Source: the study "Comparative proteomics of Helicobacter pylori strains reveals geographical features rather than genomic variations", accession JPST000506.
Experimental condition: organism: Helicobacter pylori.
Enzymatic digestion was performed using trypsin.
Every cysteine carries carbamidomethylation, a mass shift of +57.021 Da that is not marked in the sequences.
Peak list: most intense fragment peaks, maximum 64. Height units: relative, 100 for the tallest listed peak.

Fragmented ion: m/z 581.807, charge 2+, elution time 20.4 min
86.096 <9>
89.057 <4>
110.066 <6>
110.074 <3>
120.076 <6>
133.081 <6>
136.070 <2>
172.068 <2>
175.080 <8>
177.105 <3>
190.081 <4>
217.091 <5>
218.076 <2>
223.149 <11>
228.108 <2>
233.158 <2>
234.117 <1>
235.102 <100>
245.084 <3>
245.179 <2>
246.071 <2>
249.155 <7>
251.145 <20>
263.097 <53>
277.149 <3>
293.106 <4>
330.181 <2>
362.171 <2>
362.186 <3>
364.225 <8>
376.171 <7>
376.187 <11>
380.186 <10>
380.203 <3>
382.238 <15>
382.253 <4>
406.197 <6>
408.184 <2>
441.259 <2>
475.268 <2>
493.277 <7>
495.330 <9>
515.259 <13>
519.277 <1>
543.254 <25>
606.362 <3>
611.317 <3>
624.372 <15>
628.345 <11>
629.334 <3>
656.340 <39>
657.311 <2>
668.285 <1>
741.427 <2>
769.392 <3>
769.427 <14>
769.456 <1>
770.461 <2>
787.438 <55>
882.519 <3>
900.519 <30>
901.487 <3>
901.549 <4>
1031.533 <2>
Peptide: DFLYELHII (confident)
Modified residues: none | Elemental formula: C57H83N11O15 | Cleavages seen: 6 of 8 | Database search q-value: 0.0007 | Measured neutral mass: 1161.599 Da | Order taken from the database: D1-F2, H7-I8
Peak labels:
86.096 <9> imm. L/I
89.057 <4> n/a
110.066 <6> n/a
110.074 <3> imm. H
120.076 <6> n/a
133.081 <6> n/a
136.070 <2> n/a
172.068 <2> n/a
175.080 <8> n/a
177.105 <3> n/a
190.081 <4> n/a
217.091 <5> n/a
218.076 <2> n/a
223.149 <11> n/a
228.108 <2> n/a
233.158 <2> n/a
234.117 <1> n/a
235.102 <100> n/a
245.084 <3> n/a
245.179 <2> n/a
246.071 <2> n/a
249.155 <7> n/a
251.145 <20> n/a
263.097 <53> n/a
277.149 <3> n/a
293.106 <4> n/a
330.181 <2> n/a
362.171 <2> n/a
362.186 <3> n/a
364.225 <8> n/a
376.171 <7> n/a
376.187 <11> b3
380.186 <10> n/a
380.203 <3> n/a
382.238 <15> y3
382.253 <4> n/a
406.197 <6> int LYE
408.184 <2> n/a
441.259 <2> n/a
475.268 <2> n/a
493.277 <7> int ELHI
495.330 <9> y4
515.259 <13> n/a
519.277 <1> n/a
543.254 <25> int YELH
606.362 <3> y5-H2O
611.317 <3> n/a
624.372 <15> y5
628.345 <11> n/a
629.334 <3> n/a
656.340 <39> n/a
657.311 <2> n/a
668.285 <1> b5
741.427 <2> n/a
769.392 <3> n/a
769.427 <14> y6-H2O
769.456 <1> n/a
770.461 <2> n/a
787.438 <55> y6
882.519 <3> y7-H2O
900.519 <30> y7
901.487 <3> n/a
901.549 <4> n/a
1031.533 <2> b8